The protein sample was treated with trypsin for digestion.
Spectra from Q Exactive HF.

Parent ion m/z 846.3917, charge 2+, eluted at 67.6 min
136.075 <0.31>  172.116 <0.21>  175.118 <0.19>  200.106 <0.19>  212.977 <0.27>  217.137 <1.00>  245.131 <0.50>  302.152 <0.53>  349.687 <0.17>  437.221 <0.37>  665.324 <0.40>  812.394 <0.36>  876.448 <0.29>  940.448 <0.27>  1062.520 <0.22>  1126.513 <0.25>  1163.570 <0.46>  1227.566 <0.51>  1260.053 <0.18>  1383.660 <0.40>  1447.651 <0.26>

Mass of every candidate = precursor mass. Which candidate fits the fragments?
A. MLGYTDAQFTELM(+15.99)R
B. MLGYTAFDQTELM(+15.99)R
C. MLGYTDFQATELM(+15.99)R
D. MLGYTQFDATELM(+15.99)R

Choice A (MLGYTDAQFTELM(+15.99)R). The b and y ion matches total 9 for A, 7 for B, 7 for C and 7 for D.

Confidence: 0.99
Fragment annotation: 175.118: y_1+; 665.324: y_5+; 812.394: y_6+; 940.448: y_7+; 1126.513: y_9+; 1227.566: y_10+; 1447.651: y_12+; 245.131: b_2+; 302.152: b_3+; 1062.520: y_9-CH4SO+; 1163.570: y_10-CH4SO+; 217.137: a_2+; 136.075: Imm-Y